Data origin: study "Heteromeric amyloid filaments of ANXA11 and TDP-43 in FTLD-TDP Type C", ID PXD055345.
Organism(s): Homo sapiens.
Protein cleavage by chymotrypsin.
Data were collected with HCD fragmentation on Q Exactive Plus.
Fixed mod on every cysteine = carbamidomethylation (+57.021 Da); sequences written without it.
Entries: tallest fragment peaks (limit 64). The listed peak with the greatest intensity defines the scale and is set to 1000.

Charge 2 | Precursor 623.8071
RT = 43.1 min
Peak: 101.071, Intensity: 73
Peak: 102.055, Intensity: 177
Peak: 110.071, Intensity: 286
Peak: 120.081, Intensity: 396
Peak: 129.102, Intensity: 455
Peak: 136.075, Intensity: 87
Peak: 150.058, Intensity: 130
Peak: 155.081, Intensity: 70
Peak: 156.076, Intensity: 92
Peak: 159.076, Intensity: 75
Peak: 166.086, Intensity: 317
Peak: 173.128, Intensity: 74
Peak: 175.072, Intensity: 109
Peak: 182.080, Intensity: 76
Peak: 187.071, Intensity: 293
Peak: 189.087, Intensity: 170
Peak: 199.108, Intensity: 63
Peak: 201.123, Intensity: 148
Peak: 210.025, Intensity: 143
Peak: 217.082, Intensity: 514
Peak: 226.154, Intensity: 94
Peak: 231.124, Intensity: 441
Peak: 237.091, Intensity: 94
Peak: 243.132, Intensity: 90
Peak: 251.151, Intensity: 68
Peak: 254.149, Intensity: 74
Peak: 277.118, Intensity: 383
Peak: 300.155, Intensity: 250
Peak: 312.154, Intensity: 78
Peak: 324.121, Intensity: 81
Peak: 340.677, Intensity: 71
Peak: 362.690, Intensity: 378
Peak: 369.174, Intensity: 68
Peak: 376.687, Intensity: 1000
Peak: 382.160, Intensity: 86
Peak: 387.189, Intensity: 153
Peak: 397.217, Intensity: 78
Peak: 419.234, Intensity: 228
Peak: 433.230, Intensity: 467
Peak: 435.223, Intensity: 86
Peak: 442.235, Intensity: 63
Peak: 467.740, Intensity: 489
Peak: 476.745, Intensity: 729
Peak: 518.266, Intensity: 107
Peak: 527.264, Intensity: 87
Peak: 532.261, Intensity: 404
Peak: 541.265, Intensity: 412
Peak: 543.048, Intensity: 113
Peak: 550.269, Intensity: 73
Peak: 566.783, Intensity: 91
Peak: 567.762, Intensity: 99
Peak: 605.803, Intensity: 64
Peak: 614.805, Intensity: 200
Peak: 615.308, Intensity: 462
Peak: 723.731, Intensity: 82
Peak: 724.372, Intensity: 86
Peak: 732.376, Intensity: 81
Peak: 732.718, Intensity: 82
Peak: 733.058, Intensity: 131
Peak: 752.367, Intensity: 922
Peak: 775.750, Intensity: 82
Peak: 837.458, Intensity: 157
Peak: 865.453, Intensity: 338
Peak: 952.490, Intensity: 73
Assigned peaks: 376.687 (b6^2); 752.367 (b6); 476.745 (b8^2); 217.082 (internal SE); 467.740 (b8-H2O^2); 433.230 (b7^2); 615.308 (b5); 541.265 (b9^2); 532.261 (b9-H2O^2); 120.081 (F immonium); 277.118 (y2-H2O); 865.453 (b7); 166.086 (y1); 110.071 (H immonium); 614.805 (p-H2O^2); 102.055 (E immonium); 189.087 (internal SE-CO); 837.458 (a7); 201.123 (internal LS); 724.372 (a6); 382.160 (y3); 173.128 (internal LS-CO); 952.490 (b8); 251.151 (internal HL)
Sequence: TERVEHLSEF [confident]
Modified residues: none | Precursor mass error: +0.5 ppm | Cleavages seen: 5 of 9 | Source protein: Bifunctional coenzyme A synthase (COASY, Q13057) | Protein positions: 245-254 | Protein's organism: Homo sapiens | Precursor neutral mass: 1245.600 Da | Order not shown by the fragments: T1-E5